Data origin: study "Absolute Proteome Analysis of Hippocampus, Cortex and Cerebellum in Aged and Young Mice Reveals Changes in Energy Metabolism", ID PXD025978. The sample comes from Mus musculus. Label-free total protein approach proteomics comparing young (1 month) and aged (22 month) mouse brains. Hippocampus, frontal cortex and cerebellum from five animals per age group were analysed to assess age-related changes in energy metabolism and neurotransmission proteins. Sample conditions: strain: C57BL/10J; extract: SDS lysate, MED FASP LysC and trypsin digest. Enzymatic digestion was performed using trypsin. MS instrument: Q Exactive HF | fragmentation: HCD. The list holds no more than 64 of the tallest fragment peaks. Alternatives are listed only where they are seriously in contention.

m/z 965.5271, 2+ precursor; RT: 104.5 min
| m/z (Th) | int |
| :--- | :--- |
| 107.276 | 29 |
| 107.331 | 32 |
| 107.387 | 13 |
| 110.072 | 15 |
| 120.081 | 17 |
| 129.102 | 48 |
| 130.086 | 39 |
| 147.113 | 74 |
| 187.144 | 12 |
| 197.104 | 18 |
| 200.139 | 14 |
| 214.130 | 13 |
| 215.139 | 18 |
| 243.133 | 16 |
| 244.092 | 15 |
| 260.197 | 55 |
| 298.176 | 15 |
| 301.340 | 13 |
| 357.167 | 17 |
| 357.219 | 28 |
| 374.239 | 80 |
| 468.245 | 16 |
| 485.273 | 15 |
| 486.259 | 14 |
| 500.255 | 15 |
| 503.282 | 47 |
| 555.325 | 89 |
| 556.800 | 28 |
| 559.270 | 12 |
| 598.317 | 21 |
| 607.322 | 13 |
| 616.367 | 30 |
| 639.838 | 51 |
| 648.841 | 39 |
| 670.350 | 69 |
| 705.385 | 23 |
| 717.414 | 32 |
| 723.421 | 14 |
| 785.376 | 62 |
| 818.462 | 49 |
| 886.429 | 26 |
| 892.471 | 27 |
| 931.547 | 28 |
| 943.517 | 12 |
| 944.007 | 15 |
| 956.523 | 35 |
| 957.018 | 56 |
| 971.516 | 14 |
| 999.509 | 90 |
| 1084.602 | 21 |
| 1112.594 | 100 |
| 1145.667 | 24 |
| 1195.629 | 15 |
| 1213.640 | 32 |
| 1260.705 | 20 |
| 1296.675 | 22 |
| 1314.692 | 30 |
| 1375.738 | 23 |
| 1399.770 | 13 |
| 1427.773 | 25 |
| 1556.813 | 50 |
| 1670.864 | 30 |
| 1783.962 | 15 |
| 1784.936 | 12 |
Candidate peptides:
1) GRILDDDTIITTLENLK (near certain)
Mods: none; Monoisotopic mass: 1929.0419 Da; Precursor error: -1.2 ppm; Backbone bonds with an ion: 13 of 16; From protein: Cytoplasmic dynein 1 heavy chain 1 (Dync1h1, Q9JHU4); Taxon: Mus musculus; Precursor neutral mass: 1929.040 Da; Residues whose order the peaks leave open: G1-R2, I3-D5
What each peak is: y1-H2O at 129.102; y1-NH3 at 130.086; y1 at 147.113; int. TI-CO at 187.144; b2-NH3 at 197.104; b2 at 214.130; int. TI at 215.139; int. LE at 243.133; int. EN at 244.092; y2 at 260.197; y3 at 374.239; y4-H2O at 485.273; y4-NH3 at 486.259; b9²⁺ at 500.255; y4 at 503.282; b5 at 555.325; b10²⁺ at 556.800; b11-H2O²⁺ at 598.317; b11²⁺ at 607.322; y5 at 616.367; b12-H2O²⁺ at 648.841; b6 at 670.350; b13-H2O²⁺ at 705.385; y6 at 717.414; b7 at 785.376; y7 at 818.462; b8 at 886.429; b16²⁺ at 892.471; y8 at 931.547; precursor-H2O²⁺ at 956.523; precursor-NH3²⁺ at 957.018; a9 at 971.516; b9 at 999.509; a10 at 1084.602; b10 at 1112.594; y10 at 1145.667; b11-H2O at 1195.629; b11 at 1213.640; y11 at 1260.705; b12-H2O at 1296.675; b12 at 1314.692; y12 at 1375.738; a13 at 1399.770; b13 at 1427.773; b14 at 1556.813; b15 at 1670.864; b16 at 1783.962